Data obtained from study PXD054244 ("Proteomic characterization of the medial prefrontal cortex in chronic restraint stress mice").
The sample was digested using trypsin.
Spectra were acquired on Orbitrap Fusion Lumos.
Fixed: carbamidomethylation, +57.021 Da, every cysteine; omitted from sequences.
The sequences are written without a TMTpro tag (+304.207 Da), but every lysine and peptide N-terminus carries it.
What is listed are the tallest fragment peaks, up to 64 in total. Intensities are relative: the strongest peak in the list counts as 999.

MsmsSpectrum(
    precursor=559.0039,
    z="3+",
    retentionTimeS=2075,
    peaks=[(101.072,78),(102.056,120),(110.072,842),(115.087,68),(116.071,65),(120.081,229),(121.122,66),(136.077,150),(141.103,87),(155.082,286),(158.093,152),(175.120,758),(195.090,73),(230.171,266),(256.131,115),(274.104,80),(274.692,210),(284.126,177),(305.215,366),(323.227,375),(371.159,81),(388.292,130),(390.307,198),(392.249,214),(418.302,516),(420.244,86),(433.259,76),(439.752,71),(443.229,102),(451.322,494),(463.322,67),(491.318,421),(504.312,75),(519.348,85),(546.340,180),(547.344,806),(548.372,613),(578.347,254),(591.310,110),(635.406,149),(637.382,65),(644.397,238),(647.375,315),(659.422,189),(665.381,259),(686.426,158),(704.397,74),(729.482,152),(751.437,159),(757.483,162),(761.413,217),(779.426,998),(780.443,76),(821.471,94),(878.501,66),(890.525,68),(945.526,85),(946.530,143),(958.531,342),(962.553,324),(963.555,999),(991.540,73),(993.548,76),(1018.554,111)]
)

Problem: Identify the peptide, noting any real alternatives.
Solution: IEPIPGESPK
Probability correct: 99%

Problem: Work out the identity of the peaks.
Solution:
102.06,Imm-E
274.10,internal-GES
274.69,y2++
284.13,internal-PGE
305.22,tag ion
371.16,internal-PGES
390.31,a1
418.30,b1
451.32,y1
519.35,a2
547.34,b2
548.37,y2
635.41,y3
644.40,b3
729.48,a4
757.48,b4
821.47,y5

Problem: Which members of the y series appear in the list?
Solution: y1, y2, y3 and y5.